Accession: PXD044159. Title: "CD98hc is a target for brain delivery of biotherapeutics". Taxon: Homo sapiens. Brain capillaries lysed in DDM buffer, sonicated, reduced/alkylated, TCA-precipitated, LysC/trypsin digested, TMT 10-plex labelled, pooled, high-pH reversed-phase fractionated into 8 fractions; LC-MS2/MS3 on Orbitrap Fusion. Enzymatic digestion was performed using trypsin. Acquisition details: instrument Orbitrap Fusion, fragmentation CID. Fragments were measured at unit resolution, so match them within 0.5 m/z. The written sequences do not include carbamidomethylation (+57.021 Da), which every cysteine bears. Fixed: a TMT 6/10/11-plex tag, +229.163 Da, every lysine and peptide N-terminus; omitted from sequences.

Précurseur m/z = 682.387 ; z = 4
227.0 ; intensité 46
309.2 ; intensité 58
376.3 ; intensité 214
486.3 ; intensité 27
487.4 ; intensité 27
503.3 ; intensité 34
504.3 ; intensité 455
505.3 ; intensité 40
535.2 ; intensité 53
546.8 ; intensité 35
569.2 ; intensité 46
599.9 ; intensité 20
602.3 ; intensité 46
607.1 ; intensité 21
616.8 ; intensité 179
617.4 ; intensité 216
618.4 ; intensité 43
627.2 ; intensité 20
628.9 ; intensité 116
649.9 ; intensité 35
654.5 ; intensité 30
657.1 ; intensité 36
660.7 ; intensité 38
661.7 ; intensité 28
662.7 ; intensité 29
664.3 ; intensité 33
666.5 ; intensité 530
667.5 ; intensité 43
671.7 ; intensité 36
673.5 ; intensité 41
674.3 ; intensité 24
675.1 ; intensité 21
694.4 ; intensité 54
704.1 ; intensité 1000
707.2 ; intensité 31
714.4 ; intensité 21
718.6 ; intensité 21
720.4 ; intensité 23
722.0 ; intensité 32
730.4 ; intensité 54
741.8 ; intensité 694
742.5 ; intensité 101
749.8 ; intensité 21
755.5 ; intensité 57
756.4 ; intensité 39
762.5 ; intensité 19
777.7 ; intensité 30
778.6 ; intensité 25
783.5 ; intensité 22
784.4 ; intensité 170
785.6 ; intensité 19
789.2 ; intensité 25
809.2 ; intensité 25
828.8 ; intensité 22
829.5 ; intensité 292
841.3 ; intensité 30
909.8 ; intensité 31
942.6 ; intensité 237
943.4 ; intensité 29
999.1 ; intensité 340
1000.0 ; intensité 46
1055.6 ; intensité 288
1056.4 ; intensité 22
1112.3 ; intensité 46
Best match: CTIQVTHLAQEFPEIIIQK, near certain, 98%
PTMs: only the fixed ones; Elemental formula: C118[13C]8H206N28[15N]2O34S; Cleavages seen: 6 of 18; Species: Homo sapiens; Observed mass: 2725.519 Da; Order not shown by the fragments: C1-Q10, E11-E14
Identified fragments: y1 376.3, y2-H2O 486.3, y2 504.3, y2 M+1 505.3, y3 617.4, y3 M+1 618.4, y9 2+ 673.5, y4 730.4, b12 2+ or y12 2+ 829.5, b14 2+ 942.6, b15 2+ 999.1, b16 2+ 1055.6